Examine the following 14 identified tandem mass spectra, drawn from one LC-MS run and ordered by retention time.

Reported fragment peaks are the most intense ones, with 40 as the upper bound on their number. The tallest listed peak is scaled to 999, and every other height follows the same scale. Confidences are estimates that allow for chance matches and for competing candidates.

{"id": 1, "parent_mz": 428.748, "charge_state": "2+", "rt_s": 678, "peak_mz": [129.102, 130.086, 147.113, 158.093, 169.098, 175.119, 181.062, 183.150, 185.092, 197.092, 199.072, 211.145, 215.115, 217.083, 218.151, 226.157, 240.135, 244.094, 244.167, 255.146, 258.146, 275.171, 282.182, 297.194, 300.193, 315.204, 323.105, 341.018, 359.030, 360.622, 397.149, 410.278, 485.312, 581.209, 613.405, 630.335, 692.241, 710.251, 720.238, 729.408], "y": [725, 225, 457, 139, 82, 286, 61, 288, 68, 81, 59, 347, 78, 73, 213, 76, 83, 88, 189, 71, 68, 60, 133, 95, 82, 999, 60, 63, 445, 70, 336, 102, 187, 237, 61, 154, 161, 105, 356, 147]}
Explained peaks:
  147.113 y1
  275.171 y2
  485.312 y4
  613.405 y5
  244.094 b2
  129.102 y1-H2O
  130.086 y1-NH3
  258.146 y2-NH3
Likeliest peptide: NEKPLQK, probability 0.95
Precursor neutral mass: 855.481 Da
Residues the ladder does not order: N1-E2, P4-L5

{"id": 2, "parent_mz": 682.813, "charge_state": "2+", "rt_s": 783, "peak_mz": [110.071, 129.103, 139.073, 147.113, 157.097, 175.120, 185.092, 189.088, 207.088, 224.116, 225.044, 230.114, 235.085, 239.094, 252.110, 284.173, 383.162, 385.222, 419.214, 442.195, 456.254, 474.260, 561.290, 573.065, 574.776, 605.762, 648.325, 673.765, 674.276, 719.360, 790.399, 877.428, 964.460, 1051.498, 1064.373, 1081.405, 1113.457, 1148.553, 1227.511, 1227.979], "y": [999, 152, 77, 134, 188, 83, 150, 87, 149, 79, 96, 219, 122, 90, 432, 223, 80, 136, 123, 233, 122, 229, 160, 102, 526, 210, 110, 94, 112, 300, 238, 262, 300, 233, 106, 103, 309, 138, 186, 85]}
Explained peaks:
  147.113 y1
  474.260 y4
  561.290 y5
  648.325 y6
  719.360 y7
  790.399 y8
  877.428 y9
  964.460 y10
  1051.498 y11
  1148.553 y12
  574.776 y12^2
  129.103 y1-H2O
  456.254 y4-H2O
  383.162 b4-H2O
  189.088 a2
  230.114 int(SAA)
Likeliest peptide: ESPSSSAASSPTEK, probability 0.99
Precursor neutral mass: 1363.611 Da
Residues the ladder does not order: E1-S2, P11-E13

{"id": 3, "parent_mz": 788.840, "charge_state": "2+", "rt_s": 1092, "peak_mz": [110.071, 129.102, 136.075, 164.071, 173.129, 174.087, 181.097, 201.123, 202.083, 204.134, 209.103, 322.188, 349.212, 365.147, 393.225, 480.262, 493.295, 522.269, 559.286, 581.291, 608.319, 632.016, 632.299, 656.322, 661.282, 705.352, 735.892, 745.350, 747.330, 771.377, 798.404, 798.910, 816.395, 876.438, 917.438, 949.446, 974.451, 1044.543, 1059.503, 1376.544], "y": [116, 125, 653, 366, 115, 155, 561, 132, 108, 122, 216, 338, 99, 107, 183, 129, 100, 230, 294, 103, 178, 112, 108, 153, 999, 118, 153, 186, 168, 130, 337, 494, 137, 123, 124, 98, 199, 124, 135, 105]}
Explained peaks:
  204.134 y2
  632.299 y6
  747.330 y7
  917.438 y9
  974.451 y10
  1376.544 y14
  201.123 b2
  129.102 y1-H2O
  173.129 a2
Likeliest peptide: ISGDDDGGLDNANEGK, probability 0.90
Precursor neutral mass: 1575.665 Da
Residues the ladder does not order: I1-S2, G3-D6, G8-L9, N11-E14, G15-K16

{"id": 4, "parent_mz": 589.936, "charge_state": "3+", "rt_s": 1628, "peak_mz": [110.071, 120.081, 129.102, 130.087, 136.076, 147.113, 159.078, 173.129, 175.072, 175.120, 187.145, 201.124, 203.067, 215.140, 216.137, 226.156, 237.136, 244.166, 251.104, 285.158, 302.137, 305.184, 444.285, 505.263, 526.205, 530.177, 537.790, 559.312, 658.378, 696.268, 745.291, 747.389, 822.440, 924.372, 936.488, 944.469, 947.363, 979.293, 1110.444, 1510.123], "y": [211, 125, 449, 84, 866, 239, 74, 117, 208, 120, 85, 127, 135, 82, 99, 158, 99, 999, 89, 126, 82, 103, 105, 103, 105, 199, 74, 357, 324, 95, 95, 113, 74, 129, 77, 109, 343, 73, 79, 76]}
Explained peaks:
  147.113 y1
  244.166 y2
  444.285 y4
  559.312 y5
  658.378 y6
  203.067 b2
  947.363 b9
  129.102 y1-H2O
  130.087 y1-NH3
  226.156 y2-H2O
  175.072 a2
  173.129 int(SI-CO)
  201.124 int(SI)
  216.137 int(SK)
  302.137 int(VDS)
  530.177 int(PDSDD)
  136.076 imm(Y)
Likeliest peptide: DSSKPDSDDYVDSIPK, probability 0.90
Precursor neutral mass: 1766.786 Da
Residues the ladder does not order: D1-S2, S3-D9, S13-I14

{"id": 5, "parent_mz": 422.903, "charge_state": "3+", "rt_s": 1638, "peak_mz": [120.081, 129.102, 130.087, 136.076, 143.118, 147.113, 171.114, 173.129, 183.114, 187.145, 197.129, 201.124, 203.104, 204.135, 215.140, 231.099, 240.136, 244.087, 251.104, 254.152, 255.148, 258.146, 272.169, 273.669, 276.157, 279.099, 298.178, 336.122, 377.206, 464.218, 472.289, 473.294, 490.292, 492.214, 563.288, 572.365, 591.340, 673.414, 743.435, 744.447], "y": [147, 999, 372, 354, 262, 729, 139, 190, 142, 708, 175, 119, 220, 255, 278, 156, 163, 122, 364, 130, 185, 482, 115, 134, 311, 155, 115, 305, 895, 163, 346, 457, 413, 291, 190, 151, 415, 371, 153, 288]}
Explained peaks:
  147.113 y1
  276.157 y2
  377.206 y3
  490.292 y4
  591.340 y5
  563.288 b5
  129.102 y1-H2O
  130.087 y1-NH3
  258.146 y2-H2O
  743.435 y7-H2O
  336.122 int(DYG)
  464.218 int(KDYG)
  136.076 imm(Y)
Likeliest peptide: VKDYGLTLTEK, probability 0.99
Precursor neutral mass: 1265.687 Da
Residues the ladder does not order: V1-G5

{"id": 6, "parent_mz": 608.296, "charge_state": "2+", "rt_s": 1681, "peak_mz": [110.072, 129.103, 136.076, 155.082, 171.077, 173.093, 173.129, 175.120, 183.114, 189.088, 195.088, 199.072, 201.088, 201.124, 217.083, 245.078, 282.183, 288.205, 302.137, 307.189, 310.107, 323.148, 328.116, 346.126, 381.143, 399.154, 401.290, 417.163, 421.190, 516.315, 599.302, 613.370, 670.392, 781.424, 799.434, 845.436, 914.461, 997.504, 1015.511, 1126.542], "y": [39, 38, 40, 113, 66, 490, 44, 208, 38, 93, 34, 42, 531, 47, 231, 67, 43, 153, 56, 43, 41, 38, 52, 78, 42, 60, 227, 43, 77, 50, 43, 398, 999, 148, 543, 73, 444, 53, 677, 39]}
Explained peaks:
  175.120 y1
  288.205 y2
  401.290 y3
  516.315 y4
  613.370 y5
  307.189 y5^2
  670.392 y6
  799.434 y7
  914.461 y8
  1015.511 y9
  201.088 b2
  302.137 b3
  417.163 b4
  781.424 y7-H2O
  997.504 y9-H2O
  1126.542 y10-H2O
  399.154 b4-H2O
  173.093 a2
  155.082 int(GP)
  189.088 int(TD-CO)
  199.072 int(TD-H2O)
  217.083 int(TD)
  245.078 int(DE)
  328.116 int(ETD-H2O)
  346.126 int(ETD)
Likeliest peptide: AETDEGPDILR, probability 0.99
Precursor neutral mass: 1214.577 Da
Residues the ladder does not order: A1-E2

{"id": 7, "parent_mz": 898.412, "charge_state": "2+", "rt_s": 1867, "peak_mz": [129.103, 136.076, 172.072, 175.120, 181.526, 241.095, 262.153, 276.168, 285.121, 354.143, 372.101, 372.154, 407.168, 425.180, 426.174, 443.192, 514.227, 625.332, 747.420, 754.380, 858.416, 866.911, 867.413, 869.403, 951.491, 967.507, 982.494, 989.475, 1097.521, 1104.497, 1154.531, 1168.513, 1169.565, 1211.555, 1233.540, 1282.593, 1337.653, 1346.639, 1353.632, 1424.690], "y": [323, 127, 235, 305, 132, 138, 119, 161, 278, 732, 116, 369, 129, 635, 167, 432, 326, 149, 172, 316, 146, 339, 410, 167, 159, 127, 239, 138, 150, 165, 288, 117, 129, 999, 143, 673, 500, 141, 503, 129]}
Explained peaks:
  175.120 y1
  262.153 y2
  625.332 y5
  754.380 y6
  869.403 y7
  982.494 y8
  1097.521 y9
  1154.531 y10
  1211.555 y11
  1282.593 y12
  1353.632 y13
  1424.690 y14
  285.121 b3
  372.154 b4
  443.192 b5
  514.227 b6
  354.143 b4-H2O
  425.180 b5-H2O
  172.072 int(GN)
  136.076 imm(Y)
Likeliest peptide: (+42.01)-AGNSAAAGGDIDESLYSR, probability 0.99
Precursor neutral mass: 1794.809 Da
Residues the ladder does not order: A1-N3, S14-Y16

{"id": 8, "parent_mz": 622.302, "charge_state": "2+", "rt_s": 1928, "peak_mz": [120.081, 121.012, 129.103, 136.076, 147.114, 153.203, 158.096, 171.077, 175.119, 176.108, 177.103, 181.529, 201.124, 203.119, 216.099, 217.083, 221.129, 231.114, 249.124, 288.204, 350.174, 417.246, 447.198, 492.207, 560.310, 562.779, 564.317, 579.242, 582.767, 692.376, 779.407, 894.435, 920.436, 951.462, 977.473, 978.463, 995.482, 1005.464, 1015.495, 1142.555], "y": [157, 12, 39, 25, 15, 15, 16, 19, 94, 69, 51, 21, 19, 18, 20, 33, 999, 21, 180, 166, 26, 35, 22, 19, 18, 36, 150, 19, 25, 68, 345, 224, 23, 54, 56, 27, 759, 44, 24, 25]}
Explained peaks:
  175.119 y1
  288.204 y2
  417.246 y3
  564.317 y4
  692.376 y5
  779.407 y6
  894.435 y7
  995.482 y8
  1142.555 y9
  249.124 b2
  350.174 b3
  977.473 y8-H2O
  978.463 y8-NH3
  562.779 y9-H2O^2
  231.114 b2-H2O
  221.129 a2
  216.099 int(SQ)
  217.083 int(TD)
  492.207 int(SQFE)
  120.081 imm(F)
Likeliest peptide: TFTDSQFEIR, probability 0.99
Precursor neutral mass: 1242.589 Da
Residues the ladder does not order: none

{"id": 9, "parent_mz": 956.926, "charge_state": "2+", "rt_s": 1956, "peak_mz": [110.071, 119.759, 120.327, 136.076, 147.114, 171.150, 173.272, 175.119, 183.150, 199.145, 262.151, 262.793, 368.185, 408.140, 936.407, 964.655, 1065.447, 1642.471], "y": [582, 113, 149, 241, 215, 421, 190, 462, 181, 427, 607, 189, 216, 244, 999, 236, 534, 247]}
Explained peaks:
  175.119 y1
  262.151 y2
  936.407 y8
  1065.447 y9
  199.145 b2
  171.150 a2
  408.140 int(EYD)
  136.076 imm(Y)
Likeliest peptide: VVEYDEIEPEGEFDSR, probability 0.90
Precursor neutral mass: 1911.837 Da
Residues the ladder does not order: E3-I7, P9-D14

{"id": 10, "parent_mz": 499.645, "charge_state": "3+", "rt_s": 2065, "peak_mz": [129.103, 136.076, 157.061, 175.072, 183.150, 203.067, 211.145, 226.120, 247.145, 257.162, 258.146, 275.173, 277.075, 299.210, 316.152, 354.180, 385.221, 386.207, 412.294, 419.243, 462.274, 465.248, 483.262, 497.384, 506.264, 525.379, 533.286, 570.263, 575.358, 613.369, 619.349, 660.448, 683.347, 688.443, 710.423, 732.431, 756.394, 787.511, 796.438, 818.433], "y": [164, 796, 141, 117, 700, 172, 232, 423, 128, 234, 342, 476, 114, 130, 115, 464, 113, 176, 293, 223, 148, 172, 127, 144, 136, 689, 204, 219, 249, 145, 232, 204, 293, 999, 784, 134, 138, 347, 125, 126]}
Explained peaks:
  275.173 y2
  613.369 y5
  710.423 y6
  299.210 b3
  412.294 b4
  525.379 b5
  688.443 b6
  787.511 b7
  129.103 y1-H2O
  257.162 y2-H2O
  258.146 y2-NH3
  385.221 y3-H2O
  386.207 y3-NH3
  483.262 y4-NH3
  497.384 a5
  660.448 a6
  183.150 int(PI-CO)
  211.145 int(PI)
  226.120 int(PQ)
  354.180 int(PQQ)
  136.076 imm(Y)
Likeliest peptide: KAVIIYVPIPQQK, probability 0.99
Precursor neutral mass: 1495.913 Da
Residues the ladder does not order: K1-V3, I9-Q11, Q12-K13

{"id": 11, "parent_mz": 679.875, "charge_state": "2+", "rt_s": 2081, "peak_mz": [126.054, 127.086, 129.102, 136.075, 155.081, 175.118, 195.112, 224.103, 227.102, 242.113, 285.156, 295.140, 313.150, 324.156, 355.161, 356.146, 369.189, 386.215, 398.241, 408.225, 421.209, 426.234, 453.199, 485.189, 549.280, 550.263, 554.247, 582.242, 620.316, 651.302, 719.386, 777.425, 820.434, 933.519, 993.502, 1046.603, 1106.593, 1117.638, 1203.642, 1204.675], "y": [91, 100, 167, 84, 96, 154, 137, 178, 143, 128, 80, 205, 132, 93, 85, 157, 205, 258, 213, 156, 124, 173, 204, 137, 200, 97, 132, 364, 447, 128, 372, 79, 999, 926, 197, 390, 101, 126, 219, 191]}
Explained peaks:
  175.118 y1
  386.215 y3
  549.280 y4
  620.316 y5
  719.386 y6
  820.434 y7
  933.519 y8
  1046.603 y9
  1117.638 y10
  1204.675 y11
  155.081 b2
  242.113 b3
  313.150 b4
  426.234 b5
  369.189 y3-NH3
  224.103 b3-H2O
  295.140 b4-H2O
  408.225 b5-H2O
  127.086 a2
  285.156 a4
  398.241 a5
  136.075 imm(Y)
Likeliest peptide: GPSALLTVAYPNR, probability 0.99
Precursor neutral mass: 1357.735 Da
Residues the ladder does not order: G1-P2, P11-N12

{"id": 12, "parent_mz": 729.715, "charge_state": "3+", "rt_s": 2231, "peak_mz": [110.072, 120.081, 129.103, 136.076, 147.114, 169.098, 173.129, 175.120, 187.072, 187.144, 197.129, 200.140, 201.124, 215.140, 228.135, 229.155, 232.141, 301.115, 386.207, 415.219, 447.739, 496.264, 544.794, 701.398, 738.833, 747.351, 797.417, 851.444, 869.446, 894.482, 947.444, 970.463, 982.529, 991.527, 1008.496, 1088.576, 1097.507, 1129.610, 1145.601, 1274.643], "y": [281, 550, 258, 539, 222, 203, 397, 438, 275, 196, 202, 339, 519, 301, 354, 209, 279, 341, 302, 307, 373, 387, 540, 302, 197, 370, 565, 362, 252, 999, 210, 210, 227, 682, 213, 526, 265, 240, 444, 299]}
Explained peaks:
  175.120 y1
  797.417 y7
  447.739 y8^2
  991.527 y9
  496.264 y9^2
  1088.576 y10
  544.794 y10^2
  1145.601 y11
  1274.643 y12
  187.072 b2
  301.115 b3
  173.129 int(SL-CO)
  187.144 int(LT-CO)
  197.129 int(LT-H2O)
  200.140 int(NI-CO)
  201.124 int(SL)
  215.140 int(LT)
  228.135 int(NI)
Likeliest peptide: GENIVSLTVEGPPPPEEGLPR, probability 0.90
Precursor neutral mass: 2186.123 Da
Residues the ladder does not order: G1-E2, I4-V9, P15-P20

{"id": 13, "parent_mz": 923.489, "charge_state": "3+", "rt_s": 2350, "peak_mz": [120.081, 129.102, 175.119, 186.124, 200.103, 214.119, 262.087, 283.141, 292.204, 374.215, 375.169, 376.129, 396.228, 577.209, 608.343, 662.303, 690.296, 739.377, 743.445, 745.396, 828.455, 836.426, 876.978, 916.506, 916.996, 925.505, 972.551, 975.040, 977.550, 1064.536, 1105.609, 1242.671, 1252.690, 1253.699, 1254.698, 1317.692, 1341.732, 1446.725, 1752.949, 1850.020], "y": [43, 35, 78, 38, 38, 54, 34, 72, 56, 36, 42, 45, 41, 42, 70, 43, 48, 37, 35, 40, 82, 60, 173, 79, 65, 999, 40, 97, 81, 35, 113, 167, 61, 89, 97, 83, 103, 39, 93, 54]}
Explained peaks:
  175.119 y1
  977.550 y8
  1105.609 y9
  1242.671 y10
  1341.732 y11
  828.455 y15^2
  1752.949 y16
  876.978 y16^2
  1850.020 y17
  925.505 y17^2
  975.040 y18^2
  916.506 y17-H2O^2
  916.996 y17-NH3^2
  577.209 b5-NH3
  690.296 b6-NH3
  186.124 int(VN-CO)
  214.119 int(VN)
  262.087 int(NM(+15.99))
  374.215 int(M(+15.99)LI)
  376.129 int(NNM(+15.99))
  120.081 imm(F)
Likeliest peptide: AFNNM(+15.99)LIVPPGSGIVHQVNLEYLAR, probability 0.90
Precursor neutral mass: 2767.445 Da
Residues the ladder does not order: A1-I7, G11-I14, V18-A24

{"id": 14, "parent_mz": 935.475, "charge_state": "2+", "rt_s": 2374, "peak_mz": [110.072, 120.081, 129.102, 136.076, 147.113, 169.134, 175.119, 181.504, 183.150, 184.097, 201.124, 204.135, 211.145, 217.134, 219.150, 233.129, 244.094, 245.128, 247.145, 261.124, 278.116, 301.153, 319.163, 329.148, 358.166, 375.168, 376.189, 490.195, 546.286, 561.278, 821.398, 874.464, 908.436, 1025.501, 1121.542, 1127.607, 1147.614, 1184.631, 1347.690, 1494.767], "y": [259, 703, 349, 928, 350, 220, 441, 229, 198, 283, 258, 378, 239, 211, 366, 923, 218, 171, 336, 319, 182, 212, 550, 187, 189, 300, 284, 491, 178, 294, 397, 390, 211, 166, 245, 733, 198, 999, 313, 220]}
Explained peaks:
  175.119 y1
  874.464 y8
  1127.607 y11
  1184.631 y12
  1347.690 y13
  1494.767 y14
  247.145 b2
  376.189 b3
  219.150 a2
  201.124 int(LS)
  375.168 int(YGPG)
  120.081 imm(F)
  136.076 imm(Y)
Likeliest peptide: FVEFYGPGVAELSIADR, probability 0.90
Precursor neutral mass: 1868.935 Da
Residues the ladder does not order: F1-V2, P7-V9, A10-D16

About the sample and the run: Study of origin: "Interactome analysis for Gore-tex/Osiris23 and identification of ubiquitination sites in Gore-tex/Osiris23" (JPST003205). Origin (species): Drosophila melanogaster. The study asks how the ER protein Gore-tex/Osiris23 (Gox) drives nanopore formation in Drosophila olfactory hair cuticle through ER-phagy and endocytosis. Affinity purification mass spectrometry of tagged Gox expressed in S2 cells was used to find interacting proteins, and a PTM analysis mapped Gox ubiquitination sites. Protease for the digest: trypsin.